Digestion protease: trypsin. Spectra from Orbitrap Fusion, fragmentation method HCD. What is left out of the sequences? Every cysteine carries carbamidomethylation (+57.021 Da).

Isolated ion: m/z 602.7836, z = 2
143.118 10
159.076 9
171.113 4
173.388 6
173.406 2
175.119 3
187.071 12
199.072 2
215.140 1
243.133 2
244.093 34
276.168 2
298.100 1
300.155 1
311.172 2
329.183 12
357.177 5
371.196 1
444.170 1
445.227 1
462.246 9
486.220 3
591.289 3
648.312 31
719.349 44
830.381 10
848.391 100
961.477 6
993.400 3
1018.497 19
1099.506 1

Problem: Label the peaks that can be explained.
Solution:
ion	m/z
y1+ +R	175.119
y2+ +T	276.168
y3+ +W	462.246
y4+ +E	591.289
y5+ +G	648.312
y6+ +A	719.349
y7+ +E	848.391
y8+ +I	961.477
y9+ +G	1018.497
b2+ +DA	187.071
b3+ +G	244.093
b4+ +I	357.177
b5+ +E	486.220
y7-H2O+	830.381
a2+	159.076
a4+	329.183
internal GI-CO	143.118
internal GI	171.113
internal IE-CO	215.140
internal IE	243.133
internal GIE	300.155
internal AGIE	371.196

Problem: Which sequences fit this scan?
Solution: DAGIEAGEWTR (99%)

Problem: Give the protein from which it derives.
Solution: Signal recognition particle receptor FtsY (ftsY, A0A0D8FW63), residues 122 to 132.

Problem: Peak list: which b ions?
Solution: b2, b3, b4 and b5.

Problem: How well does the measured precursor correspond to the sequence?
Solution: Computed m/z 602.7833, giving +0.5 ppm error.